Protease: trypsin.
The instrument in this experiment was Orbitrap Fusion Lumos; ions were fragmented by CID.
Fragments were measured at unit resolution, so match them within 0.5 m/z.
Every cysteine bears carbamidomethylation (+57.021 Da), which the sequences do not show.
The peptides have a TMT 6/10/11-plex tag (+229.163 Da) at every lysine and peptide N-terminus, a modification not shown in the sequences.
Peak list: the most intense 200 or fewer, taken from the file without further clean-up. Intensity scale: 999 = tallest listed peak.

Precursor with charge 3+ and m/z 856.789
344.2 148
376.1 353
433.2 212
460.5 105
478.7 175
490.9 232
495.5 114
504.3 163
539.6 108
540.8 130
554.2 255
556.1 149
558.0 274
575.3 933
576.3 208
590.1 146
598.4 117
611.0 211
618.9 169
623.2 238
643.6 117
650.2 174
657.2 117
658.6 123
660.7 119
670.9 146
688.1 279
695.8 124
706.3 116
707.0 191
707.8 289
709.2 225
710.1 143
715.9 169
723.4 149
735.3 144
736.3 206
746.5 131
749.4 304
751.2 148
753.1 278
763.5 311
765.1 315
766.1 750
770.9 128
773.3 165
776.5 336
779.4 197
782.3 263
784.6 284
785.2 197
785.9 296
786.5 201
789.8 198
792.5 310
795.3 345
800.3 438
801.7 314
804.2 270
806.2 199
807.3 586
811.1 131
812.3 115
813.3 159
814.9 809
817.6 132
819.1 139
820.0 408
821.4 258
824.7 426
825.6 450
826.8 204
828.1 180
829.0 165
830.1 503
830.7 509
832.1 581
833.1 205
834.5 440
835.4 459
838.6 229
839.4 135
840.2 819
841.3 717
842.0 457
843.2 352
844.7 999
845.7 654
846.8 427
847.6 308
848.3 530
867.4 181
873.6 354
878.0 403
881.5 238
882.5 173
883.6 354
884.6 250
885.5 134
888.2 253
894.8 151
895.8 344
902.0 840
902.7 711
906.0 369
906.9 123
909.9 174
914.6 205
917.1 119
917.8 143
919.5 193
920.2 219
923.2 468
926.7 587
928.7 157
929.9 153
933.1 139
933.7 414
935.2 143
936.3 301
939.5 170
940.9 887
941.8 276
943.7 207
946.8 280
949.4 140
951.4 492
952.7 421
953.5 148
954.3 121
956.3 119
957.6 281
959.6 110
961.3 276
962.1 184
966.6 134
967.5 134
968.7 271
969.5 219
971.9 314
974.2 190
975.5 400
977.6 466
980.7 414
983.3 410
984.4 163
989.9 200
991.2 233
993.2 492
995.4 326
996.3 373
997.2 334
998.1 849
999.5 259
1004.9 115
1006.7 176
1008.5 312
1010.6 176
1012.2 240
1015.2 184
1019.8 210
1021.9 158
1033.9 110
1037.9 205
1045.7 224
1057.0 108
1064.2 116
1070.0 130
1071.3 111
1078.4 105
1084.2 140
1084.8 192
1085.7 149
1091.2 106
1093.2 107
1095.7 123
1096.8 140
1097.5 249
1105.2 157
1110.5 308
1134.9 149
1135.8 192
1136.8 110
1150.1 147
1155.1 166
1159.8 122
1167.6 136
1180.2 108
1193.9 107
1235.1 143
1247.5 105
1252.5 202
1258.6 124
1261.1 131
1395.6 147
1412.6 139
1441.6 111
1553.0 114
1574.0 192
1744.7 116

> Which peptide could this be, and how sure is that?
LIAQETIMESLDGLHLPESSR (98%)

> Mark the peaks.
{"575.3": "y5", "940.9": "b15²⁺", "825.6": "y7", "995.4": "y9", "1110.5": "y10 or b18²⁺", "785.9": "y14²⁺", "784.6": "b5", "957.6": "y17²⁺", "576.3": "y5 iso1", "826.8": "y7 iso1", "1574.0": "b12", "1258.6": "b9", "1057.0": "y19²⁺"}

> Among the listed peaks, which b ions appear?
b5, b9, b12 and b15.